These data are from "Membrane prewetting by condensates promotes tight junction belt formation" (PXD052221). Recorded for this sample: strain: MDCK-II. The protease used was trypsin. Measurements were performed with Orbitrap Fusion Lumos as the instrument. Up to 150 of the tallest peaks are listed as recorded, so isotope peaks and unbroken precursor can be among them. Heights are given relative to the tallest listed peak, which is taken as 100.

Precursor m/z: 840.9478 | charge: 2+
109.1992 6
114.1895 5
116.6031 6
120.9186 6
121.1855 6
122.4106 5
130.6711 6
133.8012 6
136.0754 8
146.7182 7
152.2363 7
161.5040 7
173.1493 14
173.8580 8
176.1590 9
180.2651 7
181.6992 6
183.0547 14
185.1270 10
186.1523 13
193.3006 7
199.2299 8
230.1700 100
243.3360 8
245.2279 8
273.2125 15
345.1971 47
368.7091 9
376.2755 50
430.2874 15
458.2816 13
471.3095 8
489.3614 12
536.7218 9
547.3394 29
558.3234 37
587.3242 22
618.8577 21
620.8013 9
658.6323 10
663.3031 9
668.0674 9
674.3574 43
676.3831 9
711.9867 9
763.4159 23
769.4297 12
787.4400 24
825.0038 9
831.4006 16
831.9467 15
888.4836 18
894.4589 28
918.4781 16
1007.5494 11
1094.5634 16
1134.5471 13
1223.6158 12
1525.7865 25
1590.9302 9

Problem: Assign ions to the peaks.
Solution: 376.2755 y1, 547.3394 y3, 676.3831 y4, 763.4159 y5, 894.4589 y6, 1007.5494 y7, 1094.5634 y8, 1223.6158 y9, 345.1971 b1, 458.2816 b2, 587.3242 b3, 674.3574 b4, 787.4400 b5, 918.4781 b6, 1134.5471 b8, 769.4297 b5-18, 430.2874 a2, 831.9467 p-18^2, 230.1700 cleaved tag

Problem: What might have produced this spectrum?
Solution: [+229.1629]-DIESLMSEGNK[+229.1629]
Confidence in the match: very strong, 99%
Runners-up: none found

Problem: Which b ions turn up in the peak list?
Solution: b1, b2, b3, b4, b5, b6 and b8.

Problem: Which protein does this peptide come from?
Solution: Kinesin family member 13B (KIF13B, A0A8I3PL23), residues 252 to 262; number of other genes with the same peptide: 6.

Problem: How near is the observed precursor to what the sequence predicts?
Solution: The m/z calculates to 840.9476, so the error is +0.3 ppm.

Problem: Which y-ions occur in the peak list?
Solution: y1, y3, y4, y5, y6, y7, y8 and y9.